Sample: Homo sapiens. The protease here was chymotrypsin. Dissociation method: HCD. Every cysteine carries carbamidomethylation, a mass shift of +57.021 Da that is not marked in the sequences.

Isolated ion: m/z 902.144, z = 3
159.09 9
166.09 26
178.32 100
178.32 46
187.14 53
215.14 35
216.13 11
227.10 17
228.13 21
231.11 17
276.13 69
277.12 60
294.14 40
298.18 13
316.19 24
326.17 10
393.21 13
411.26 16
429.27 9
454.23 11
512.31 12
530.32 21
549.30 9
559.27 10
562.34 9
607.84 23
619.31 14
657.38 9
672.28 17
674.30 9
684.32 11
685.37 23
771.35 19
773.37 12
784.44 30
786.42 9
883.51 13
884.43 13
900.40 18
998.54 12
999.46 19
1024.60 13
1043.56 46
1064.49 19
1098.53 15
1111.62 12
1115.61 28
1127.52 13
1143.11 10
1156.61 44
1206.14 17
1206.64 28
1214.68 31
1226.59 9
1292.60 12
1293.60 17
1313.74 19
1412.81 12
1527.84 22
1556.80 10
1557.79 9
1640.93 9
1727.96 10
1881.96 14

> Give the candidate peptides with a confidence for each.
TITLTPKVTCVVVDISKDDPEVQF - 99%

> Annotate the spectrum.
166.09 → y1
187.14 → a2
215.14 → b2
216.13 → internal SK
227.10 → internal PE
228.13 → internal VQ
276.13 → y2-H2O
277.12 → y2-NH3
294.14 → y2
298.18 → b3-H2O
316.19 → b3
326.17 → internal PEV
393.21 → y3
411.26 → b4-H2O
429.27 → b4
454.23 → internal PEVQ
512.31 → b5-H2O
530.32 → b5
549.30 → b10-H2O^2
607.84 → b11^2
619.31 → y5
657.38 → b12^2
685.37 → internal PKVTCV
1043.56 → b19^2
1064.49 → y9
1115.61 → b10
1156.61 → b21^2
1206.14 → b22^2
1206.64 → b22^2 isotope
1214.68 → b11
1292.60 → y11
1293.60 → y11 isotope
1313.74 → b12
1412.81 → b13
1527.84 → b14
1640.93 → b15
1727.96 → b16

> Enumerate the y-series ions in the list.
y1, y2, y3, y5, y9 and y11.

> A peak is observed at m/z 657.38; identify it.
m/z 657.38, ion b12^2, the first 12 residues (TITLTPKVTCVV), charge 2+.

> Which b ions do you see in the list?
b2, b3, b4, b5, b10, b11, b12, b13, b14, b15, b16, b19, b21 and b22.

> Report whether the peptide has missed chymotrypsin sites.
The sequence shows 1: after L4.